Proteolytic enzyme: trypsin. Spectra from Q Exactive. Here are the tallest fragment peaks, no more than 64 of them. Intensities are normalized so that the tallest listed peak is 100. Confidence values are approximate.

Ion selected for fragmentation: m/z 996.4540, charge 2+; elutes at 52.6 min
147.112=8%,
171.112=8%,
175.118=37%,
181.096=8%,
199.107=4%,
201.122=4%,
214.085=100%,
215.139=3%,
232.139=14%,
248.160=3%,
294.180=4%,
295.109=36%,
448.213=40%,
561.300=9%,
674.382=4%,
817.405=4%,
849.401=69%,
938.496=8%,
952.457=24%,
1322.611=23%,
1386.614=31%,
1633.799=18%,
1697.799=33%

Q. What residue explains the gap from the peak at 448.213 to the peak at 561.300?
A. The spacing comes out at 113.087. That corresponds to leucine or isoleucine (L/I), residue mass 113.084.

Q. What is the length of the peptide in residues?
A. Length: 17 residues.

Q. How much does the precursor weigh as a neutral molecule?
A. From (m/z − 1.00728) × 2 we get 1990.893 Da.

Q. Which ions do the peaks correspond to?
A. 175.118: y1; 232.139: y2; 448.213: y4; 561.300: y5; 674.382: y6; 938.496: y8; 1386.614: y12; 1697.799: y15; 849.401: y15++; 295.109: b2; 1322.611: y12-CH4SO; 1633.799: y15-CH4SO; 817.405: y15-CH4SO++; 171.112: LG internal; 181.096: PT-H2O internal; 199.107: PT internal; 201.122: IS internal; 215.139: TL internal

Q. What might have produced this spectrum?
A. FM(+15.99)PTLGEM(+15.99)DTYLISEGR
Posterior probability: 99%
Other possibilities: nothing close

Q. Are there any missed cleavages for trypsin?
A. It has none.

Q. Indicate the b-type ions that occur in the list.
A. b2.